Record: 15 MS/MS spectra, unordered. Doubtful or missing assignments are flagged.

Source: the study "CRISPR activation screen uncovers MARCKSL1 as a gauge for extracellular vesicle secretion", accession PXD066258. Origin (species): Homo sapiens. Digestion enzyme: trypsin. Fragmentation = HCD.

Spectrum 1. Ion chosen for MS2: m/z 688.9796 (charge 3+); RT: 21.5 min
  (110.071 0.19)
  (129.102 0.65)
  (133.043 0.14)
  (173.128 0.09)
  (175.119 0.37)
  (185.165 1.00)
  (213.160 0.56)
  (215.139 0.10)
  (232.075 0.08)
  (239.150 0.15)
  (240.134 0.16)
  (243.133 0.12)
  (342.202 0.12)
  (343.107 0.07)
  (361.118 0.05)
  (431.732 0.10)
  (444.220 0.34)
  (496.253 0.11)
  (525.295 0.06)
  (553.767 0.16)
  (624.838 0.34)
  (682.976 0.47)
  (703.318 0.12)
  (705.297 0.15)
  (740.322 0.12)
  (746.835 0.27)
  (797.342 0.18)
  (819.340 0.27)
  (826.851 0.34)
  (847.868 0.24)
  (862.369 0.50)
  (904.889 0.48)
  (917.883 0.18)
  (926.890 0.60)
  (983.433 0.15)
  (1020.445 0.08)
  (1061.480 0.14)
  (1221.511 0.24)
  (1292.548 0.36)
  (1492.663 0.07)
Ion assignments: 175.119 = y1 | 444.220 = y4 | 705.297 = y6 | 819.340 = y7 | 1061.480 = y9 | 1221.511 = y10 | 1292.548 = y11 | 703.318 = y12(2+) | 1492.663 = y13 | 746.835 = y13(2+) | 826.851 = y14(2+) | 862.369 = y15(2+) | 926.890 = y16(2+) | 983.433 = y17(2+) | 213.160 = b2 | 342.202 = b3 | 917.883 = y16-H2O(2+) | 185.165 = a2 | 682.976 = precursor-H2O(3+) | 215.139 = int(LE-CO) | 232.075 = int(AC(+57.02)) | 243.133 = int(LE) | 343.107 = int(EAC(+57.02)-H2O) | 361.118 = int(EAC(+57.02)) | 133.043 = immonium C(cam)
Ranked matches: {"VLEAC(+57.02)SIAC(+57.02)NKNTC(+57.02)PGDR": "firm, 99%"}

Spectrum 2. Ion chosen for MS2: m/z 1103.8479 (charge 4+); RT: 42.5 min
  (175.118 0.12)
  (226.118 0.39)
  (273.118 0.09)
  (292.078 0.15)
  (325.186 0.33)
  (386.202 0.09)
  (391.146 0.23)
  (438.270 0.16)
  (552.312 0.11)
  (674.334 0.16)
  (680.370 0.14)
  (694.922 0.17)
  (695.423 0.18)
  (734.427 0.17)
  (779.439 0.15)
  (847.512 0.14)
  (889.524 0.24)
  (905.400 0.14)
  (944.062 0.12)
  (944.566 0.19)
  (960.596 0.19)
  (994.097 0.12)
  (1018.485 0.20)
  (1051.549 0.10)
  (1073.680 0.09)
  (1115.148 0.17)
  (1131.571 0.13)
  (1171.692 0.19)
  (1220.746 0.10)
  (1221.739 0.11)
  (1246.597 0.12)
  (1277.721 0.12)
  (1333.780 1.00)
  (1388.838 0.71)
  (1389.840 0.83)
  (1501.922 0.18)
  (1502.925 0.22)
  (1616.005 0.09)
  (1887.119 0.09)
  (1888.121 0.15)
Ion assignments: 175.118 = y1 | 734.427 = y6 | 847.512 = y7 | 960.596 = y8 | 1073.680 = y9 | 1220.746 = y10 | 1388.838 = y12 | 694.922 = y12(2+) | 1501.922 = y13 | 1887.119 = y17 | 944.062 = y17(2+) | 292.078 = b2 | 391.146 = b3 | 674.334 = b6 | 905.400 = b8 | 1018.485 = b9 | 1131.571 = b10 | 1246.597 = b11 | 226.118 = int(PQ) | 273.118 = int(SGQ) | 325.186 = int(PQV) | 386.202 = int(SGQI) | 438.270 = int(IPQV) | 552.312 = int(PQVLN) | 680.370 = int(PQVLNQ) | 695.423 = y12(2+) M+1 | 944.566 = y17(2+) M+1 | 1221.739 = y10 M+1 | 1389.840 = y12 M+1 | 1502.925 = y13 M+1 | 1888.121 = y17 M+1
Ranked matches: {"MC(+57.02)VLGLC(+57.02)ALIDMEQIPQVLNQVSGQILPAFILLFNGLKR": "good, 90%"}

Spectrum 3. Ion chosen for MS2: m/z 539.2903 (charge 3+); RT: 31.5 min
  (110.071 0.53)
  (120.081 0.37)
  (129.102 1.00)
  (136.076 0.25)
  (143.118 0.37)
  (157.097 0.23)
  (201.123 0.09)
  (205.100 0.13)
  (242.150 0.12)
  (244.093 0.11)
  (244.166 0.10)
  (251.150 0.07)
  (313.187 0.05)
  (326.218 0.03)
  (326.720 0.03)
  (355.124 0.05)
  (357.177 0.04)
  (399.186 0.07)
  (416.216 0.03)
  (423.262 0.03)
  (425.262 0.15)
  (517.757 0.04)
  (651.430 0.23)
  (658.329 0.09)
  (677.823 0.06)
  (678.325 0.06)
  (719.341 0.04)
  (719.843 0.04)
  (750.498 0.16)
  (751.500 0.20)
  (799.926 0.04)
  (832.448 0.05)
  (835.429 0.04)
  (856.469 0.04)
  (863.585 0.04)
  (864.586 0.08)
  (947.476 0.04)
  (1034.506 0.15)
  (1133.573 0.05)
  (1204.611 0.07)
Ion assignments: 832.448 = y6 | 947.476 = y7 | 1034.506 = y8 | 517.757 = y8(2+) | 1133.573 = y9 | 1204.611 = y10 | 129.102 = y1-H2O | 658.329 = y11-NH3(2+) | 143.118 = a2
Ranked matches: {"AVLQAVSDGQWWKK": "good, 90%"}

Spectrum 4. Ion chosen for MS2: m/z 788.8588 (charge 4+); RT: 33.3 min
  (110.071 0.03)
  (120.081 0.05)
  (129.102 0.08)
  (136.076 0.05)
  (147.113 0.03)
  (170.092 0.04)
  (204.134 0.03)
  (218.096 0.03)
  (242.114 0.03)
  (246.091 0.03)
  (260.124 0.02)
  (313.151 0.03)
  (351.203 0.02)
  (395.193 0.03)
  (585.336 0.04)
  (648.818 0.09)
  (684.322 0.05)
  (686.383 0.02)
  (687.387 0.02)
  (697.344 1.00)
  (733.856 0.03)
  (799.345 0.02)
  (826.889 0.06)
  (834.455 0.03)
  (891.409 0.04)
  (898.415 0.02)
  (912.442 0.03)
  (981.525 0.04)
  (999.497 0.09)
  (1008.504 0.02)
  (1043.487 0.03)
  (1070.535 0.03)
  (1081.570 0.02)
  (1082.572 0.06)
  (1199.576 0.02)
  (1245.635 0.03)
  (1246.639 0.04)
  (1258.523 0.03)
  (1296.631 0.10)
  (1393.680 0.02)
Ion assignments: 1008.504 = y9 | 684.322 = y12(2+) | 733.856 = y13(2+) | 826.889 = y15(2+) | 891.409 = y16(2+) | 898.415 = y24(3+) | 246.091 = b2 | 1258.523 = b11 | 218.096 = a2 | 120.081 = immonium F
Ranked matches: {"NMVDPKDIDDDLEGEVTEEC(+57.02)GKFGAVNR": "good, 90%"}

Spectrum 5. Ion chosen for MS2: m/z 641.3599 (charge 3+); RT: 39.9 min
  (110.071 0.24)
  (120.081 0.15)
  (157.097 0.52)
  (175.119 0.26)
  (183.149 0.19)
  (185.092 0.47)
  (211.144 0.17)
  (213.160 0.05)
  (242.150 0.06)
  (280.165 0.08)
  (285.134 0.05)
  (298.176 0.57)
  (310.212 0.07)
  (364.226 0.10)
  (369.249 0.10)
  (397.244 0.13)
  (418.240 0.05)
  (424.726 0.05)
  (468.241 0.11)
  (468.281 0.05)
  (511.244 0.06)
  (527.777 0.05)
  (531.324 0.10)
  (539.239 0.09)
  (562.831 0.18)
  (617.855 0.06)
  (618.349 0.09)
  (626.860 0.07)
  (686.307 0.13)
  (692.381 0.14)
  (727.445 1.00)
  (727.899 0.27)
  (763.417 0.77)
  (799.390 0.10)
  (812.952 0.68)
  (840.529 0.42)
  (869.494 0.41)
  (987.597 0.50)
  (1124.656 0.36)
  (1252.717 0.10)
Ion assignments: 175.119 = y1 | 418.240 = y3 | 531.324 = y4 | 727.445 = y6 | 364.226 = y6(2+) | 840.529 = y7 | 987.597 = y8 | 1124.656 = y9 | 562.831 = y9(2+) | 1252.717 = y10 | 626.860 = y10(2+) | 692.381 = y11(2+) | 727.899 = y12(2+) | 763.417 = y13(2+) | 812.952 = y14(2+) | 869.494 = y15(2+) | 185.092 = b2 | 298.176 = b3 | 397.244 = b4 | 468.281 = b5 | 468.241 = b9(2+) | 617.855 = y10-H2O(2+) | 618.349 = y10-NH3(2+) | 280.165 = b3-H2O | 157.097 = a2 | 369.249 = a4 | 183.149 = int(PL-CO) | 211.144 = int(PL) | 213.160 = int(LV) | 242.150 = int(VAA) | 285.134 = int(HF) | 310.212 = int(PLV) | 110.071 = immonium H | 120.081 = immonium F
Ranked matches: {"SPLVAAMQHFLPVLKDR": "firm, 99%"}

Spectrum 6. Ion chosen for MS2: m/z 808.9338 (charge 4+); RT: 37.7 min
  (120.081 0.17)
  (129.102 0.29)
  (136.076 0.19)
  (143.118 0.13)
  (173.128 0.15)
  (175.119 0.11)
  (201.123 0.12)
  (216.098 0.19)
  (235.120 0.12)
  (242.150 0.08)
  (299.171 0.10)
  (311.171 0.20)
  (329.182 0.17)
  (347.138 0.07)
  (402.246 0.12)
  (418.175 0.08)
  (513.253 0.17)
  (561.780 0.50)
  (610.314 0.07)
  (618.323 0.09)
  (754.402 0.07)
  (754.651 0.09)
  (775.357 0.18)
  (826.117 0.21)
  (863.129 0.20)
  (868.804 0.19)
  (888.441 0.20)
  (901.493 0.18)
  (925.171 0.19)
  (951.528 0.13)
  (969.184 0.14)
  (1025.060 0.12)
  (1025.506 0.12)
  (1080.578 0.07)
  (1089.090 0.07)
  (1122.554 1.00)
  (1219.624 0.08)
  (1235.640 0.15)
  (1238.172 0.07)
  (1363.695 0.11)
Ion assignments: 175.119 = y1 | 402.246 = y3 | 775.357 = y6 | 888.441 = y7 | 1025.506 = y8 | 513.253 = y8(2+) | 1122.554 = y9 | 561.780 = y9(2+) | 1235.640 = y10 | 618.323 = y10(2+) | 1363.695 = y11 | 951.528 = y16(2+) | 1025.060 = y17(2+) | 1089.090 = y18(2+) | 1238.172 = y21(2+) | 901.493 = y23(3+) | 925.171 = y24(3+) | 201.123 = b2 | 329.182 = b3 | 1080.578 = y18-NH3(2+) | 311.171 = b3-H2O | 173.128 = a2 | 216.098 = int(SQ) | 235.120 = int(PH) | 242.150 = int(LQ) | 299.171 = int(AVQ) | 347.138 = int(SQM) | 418.175 = int(SQMA) | 120.081 = immonium F
Ranked matches: {"LSQMAVQGLQQFKSPLLQLPHIEEDNLR": "firm, 99%"}

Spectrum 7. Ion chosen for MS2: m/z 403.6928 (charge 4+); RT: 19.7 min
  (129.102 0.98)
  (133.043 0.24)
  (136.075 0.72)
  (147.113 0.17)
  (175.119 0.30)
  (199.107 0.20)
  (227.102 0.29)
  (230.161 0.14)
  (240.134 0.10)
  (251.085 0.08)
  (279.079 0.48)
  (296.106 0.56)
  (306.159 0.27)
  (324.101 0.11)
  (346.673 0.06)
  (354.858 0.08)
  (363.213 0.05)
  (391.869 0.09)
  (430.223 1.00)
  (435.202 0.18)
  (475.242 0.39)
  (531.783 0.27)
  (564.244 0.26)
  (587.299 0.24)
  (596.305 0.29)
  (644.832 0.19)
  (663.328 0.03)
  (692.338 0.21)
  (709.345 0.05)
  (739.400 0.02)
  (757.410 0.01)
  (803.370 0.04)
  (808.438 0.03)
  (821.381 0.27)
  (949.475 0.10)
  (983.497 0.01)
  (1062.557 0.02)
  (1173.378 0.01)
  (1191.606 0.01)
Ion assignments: 175.119 = y1 | 306.159 = y2 | 435.202 = y3 | 564.244 = y4 | 692.338 = y5 | 346.673 = y5(2+) | 821.381 = y6 | 949.475 = y7 | 475.242 = y7(2+) | 1062.557 = y8 | 531.783 = y8(2+) | 354.858 = y8(3+) | 1191.606 = y9 | 596.305 = y9(2+) | 644.832 = y10(2+) | 430.223 = y10(3+) | 324.101 = b2 | 803.370 = y6-H2O | 587.299 = y9-H2O(2+) | 133.043 = a1 | 296.106 = a2 | 199.107 = int(PE-CO) | 227.102 = int(PE) | 136.075 = immonium Y
Ranked matches: {"C(+57.02)YPEIKEKEEMR": "firm, 99%"}

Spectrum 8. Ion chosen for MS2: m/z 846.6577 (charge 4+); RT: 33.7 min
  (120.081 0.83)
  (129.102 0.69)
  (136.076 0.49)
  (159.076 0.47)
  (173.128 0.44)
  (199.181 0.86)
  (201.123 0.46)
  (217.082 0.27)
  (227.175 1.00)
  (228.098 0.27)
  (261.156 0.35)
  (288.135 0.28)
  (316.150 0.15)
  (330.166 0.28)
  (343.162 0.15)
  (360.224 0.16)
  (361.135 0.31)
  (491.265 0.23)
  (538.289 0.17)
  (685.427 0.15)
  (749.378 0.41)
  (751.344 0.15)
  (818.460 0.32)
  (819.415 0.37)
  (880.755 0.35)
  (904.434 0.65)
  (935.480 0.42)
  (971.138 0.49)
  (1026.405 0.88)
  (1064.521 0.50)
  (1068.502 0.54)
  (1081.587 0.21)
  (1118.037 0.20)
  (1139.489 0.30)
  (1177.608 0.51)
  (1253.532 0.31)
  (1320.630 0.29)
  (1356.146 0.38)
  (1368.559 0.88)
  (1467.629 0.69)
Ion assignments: 749.378 = y6 | 935.480 = y8 | 1064.521 = y9 | 1177.608 = y10 | 159.076 = b2 | 361.135 = b4 | 228.098 = b3-H2O
Ranked matches: {"ASSDLSIASSEEDKLSQNAC(+57.02)ILESVSEKTER": "tentative, 60%"}

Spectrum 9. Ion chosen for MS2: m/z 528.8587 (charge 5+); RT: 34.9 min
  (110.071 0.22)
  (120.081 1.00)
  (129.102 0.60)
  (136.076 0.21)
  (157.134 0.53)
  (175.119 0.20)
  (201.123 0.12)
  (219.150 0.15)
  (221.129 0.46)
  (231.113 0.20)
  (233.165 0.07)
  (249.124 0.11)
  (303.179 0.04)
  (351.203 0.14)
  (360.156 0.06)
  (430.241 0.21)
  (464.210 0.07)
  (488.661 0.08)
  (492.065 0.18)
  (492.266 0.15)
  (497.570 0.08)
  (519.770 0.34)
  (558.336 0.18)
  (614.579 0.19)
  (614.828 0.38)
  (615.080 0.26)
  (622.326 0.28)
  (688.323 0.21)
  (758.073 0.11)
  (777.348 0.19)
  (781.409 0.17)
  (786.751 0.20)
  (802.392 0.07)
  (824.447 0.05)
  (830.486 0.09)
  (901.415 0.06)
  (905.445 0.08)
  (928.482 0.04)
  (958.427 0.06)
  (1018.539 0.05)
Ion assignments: 175.119 = y1 | 464.210 = y4 | 901.415 = y8 | 497.570 = y13(3+) | 802.392 = y14(2+) | 905.445 = b16-NH3(2+) | 219.150 = a2 | 110.071 = immonium H | 120.081 = immonium F
Ranked matches: {"FVFETENGLLALMHHSNHVDSSR": "tentative, 60%"}

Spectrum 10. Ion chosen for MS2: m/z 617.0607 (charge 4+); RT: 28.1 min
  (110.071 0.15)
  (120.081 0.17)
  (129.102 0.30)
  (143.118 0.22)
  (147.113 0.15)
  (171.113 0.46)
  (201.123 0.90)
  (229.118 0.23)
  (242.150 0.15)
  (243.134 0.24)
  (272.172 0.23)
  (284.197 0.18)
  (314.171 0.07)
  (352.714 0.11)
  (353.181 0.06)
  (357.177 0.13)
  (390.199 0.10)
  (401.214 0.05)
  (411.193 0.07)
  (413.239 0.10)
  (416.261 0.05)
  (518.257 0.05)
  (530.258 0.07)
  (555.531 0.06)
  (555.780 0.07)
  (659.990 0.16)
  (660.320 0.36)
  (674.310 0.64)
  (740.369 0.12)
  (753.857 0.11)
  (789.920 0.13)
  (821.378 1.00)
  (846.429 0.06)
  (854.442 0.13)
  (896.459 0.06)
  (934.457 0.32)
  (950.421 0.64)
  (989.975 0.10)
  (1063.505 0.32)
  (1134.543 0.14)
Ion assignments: 147.113 = y1 | 390.199 = y3 | 518.257 = y4 | 896.459 = y7 | 789.920 = y13(2+) | 854.442 = y14(2+) | 934.457 = y15(2+) | 229.118 = b2 | 357.177 = b3 | 129.102 = y1-H2O | 989.975 = y16-NH3(2+) | 201.123 = a2 | 110.071 = immonium H
Ranked matches: {"DLQLQC(+57.02)EANVRELHQLQNEK": "good, 90%"}

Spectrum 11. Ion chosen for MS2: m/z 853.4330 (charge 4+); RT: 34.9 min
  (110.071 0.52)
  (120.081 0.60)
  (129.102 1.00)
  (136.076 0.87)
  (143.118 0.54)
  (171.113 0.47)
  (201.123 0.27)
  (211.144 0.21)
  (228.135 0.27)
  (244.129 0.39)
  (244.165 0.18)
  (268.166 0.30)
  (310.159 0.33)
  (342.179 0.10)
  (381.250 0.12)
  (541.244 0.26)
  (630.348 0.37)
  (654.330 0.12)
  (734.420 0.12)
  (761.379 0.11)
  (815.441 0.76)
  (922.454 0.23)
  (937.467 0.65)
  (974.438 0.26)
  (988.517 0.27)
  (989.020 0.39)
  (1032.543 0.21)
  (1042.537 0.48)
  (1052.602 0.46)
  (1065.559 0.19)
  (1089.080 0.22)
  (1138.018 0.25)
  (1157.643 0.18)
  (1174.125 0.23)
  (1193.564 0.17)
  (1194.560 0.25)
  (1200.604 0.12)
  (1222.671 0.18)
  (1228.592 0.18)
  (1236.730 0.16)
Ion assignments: 937.467 = y17(2+) | 1042.537 = y19(2+) | 171.113 = b2 | 734.420 = b7 | 1228.592 = b11 | 342.179 = y3-NH3 | 143.118 = a2 | 110.071 = immonium H | 120.081 = immonium F | 136.076 = immonium Y
Ranked matches: {"GLHVVEVTYDDVPIPNSPFKVAVTEGC(+57.02)QPSR": "tentative, 60%"}

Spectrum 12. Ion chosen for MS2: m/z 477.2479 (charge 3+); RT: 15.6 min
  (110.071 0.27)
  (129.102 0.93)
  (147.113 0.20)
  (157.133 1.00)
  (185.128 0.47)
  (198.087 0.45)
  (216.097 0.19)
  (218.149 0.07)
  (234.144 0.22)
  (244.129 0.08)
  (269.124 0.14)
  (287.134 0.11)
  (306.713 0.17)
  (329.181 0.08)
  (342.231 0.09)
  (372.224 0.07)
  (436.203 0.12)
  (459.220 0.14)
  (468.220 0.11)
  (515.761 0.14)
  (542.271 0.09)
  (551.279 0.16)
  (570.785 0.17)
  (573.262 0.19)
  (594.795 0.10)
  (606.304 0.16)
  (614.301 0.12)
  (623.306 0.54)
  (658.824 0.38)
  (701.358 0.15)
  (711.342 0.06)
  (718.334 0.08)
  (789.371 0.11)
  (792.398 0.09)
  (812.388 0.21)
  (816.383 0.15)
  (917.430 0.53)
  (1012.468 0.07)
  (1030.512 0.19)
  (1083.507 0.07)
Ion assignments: 234.144 = y2 | 436.203 = y4 | 573.262 = y5 | 287.134 = y5(2+) | 701.358 = y6 | 816.383 = y7 | 917.430 = y8 | 459.220 = y8(2+) | 1030.512 = y9 | 515.761 = y9(2+) | 551.279 = y10(2+) | 594.795 = y11(2+) | 623.306 = y12(2+) | 658.824 = y13(2+) | 185.128 = b2 | 329.181 = b4 | 542.271 = y10-H2O(2+) | 614.301 = y12-H2O(2+) | 157.133 = a2 | 198.087 = int(AGS-H2O) | 216.097 = int(AGS) | 244.129 = int(DK) | 468.220 = int(DKHS) | 110.071 = immonium H
Ranked matches: {"LAGSALTDKHSDKS": "firm, 99%"}

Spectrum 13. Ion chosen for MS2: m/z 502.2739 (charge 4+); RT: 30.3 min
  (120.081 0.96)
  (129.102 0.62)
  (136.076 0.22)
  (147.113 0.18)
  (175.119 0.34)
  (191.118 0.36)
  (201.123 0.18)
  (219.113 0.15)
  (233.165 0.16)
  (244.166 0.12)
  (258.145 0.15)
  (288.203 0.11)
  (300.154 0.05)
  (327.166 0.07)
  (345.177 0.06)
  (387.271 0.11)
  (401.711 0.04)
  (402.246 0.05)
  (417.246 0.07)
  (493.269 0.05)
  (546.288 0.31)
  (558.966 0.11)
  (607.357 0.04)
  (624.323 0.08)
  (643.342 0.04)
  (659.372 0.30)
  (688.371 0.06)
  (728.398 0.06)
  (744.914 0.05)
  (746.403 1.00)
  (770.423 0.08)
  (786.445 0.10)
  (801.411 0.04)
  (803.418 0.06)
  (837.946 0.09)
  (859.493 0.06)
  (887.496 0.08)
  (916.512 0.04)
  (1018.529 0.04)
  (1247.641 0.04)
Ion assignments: 147.113 = y1 | 244.166 = y2 | 786.445 = y7 | 887.496 = y8 | 1018.529 = y9 | 1247.641 = y11 | 624.323 = y11(2+) | 688.371 = y12(2+) | 744.914 = y13(2+) | 837.946 = y15(2+) | 558.966 = y15(3+) | 219.113 = b2 | 129.102 = y1-H2O | 191.118 = a2 | 258.145 = int(SAV) | 300.154 = int(LGE) | 120.081 = immonium F
Ranked matches: {"AFLGELKTQMTSAVREPK": "firm, 99%"}

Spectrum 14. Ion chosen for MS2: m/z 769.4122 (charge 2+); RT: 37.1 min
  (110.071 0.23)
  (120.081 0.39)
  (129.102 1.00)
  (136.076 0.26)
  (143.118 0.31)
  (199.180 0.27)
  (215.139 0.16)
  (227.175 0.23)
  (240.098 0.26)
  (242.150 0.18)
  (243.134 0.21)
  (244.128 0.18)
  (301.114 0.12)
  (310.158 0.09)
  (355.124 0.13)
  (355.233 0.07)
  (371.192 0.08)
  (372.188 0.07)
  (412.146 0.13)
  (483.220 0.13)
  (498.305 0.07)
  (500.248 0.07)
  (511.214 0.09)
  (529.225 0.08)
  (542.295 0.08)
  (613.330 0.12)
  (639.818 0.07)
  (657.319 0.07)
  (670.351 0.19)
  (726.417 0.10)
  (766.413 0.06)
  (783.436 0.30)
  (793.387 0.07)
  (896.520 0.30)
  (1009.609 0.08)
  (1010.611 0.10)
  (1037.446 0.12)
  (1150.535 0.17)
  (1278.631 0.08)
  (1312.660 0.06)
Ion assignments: 498.305 = y4 | 670.351 = y6 | 783.436 = y7 | 896.520 = y8 | 1009.609 = y9 | 529.225 = b5 | 1278.631 = b12 | 639.818 = b12(2+) | 129.102 = y1-H2O | 766.413 = y7-NH3 | 511.214 = b5-H2O | 110.071 = immonium H | 1010.611 = y9 M+1
Ranked matches: {"ENDVALIIDGHTLK": "good, 90%"}

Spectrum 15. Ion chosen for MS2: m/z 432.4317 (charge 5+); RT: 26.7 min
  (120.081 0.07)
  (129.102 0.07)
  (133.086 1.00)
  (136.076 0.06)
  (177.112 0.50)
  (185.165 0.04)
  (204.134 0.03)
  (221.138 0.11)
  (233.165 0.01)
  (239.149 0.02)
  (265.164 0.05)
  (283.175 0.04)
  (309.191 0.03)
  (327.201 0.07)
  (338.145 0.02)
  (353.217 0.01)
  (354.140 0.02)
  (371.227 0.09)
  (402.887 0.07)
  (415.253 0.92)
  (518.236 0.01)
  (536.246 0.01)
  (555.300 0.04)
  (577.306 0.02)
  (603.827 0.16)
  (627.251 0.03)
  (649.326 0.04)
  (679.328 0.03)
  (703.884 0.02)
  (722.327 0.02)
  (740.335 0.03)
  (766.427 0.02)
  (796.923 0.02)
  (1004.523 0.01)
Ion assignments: 204.134 = y2 | 555.300 = y9(2+) | 603.827 = y10(2+) | 402.887 = y10(3+) | 703.884 = y12(2+) | 796.923 = y13(2+) | 577.306 = y14(3+) | 649.326 = y16(3+) | 129.102 = y1-H2O | 185.165 = a2 | 136.076 = immonium Y
Ranked matches: {"VLTDHWSIPYKREESLGK": "good, 90%"}